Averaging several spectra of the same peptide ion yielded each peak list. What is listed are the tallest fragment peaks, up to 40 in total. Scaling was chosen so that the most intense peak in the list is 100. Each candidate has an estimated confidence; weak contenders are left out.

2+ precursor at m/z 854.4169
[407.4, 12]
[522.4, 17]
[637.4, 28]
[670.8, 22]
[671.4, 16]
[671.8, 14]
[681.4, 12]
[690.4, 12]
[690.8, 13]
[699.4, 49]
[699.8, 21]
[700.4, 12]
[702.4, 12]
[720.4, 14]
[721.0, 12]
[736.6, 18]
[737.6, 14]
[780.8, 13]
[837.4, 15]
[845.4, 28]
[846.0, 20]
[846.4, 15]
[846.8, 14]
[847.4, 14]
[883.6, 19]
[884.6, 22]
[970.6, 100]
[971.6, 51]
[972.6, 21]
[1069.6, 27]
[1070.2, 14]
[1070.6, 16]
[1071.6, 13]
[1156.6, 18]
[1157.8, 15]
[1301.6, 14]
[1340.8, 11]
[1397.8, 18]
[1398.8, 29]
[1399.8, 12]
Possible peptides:
#1 FYGPSSVSFVDDFLK - 0.99
Molecular formula: C82H114N16O24; Explained intensity: 52%; Stretches of unproven order: F1-Y2, P4-S5, F13-K15
Peak identities:
- 407.4: y3
- 522.4: y4
- 637.4: y5
- 699.4: y13^2
- 720.4: b7-H2O
- 736.6: y6
- 845.4: precursor-H2O^2
- 883.6: y7
- 970.6: y8
- 971.6: y8+i
- 1069.6: y9
- 1156.6: y10
- 1301.6: b12
- 1340.8: y12
- 1397.8: y13

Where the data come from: The sample was obtained from Danio rerio. The data were collected using CID fragmentation. Fragment tolerance: 0.5 m/z.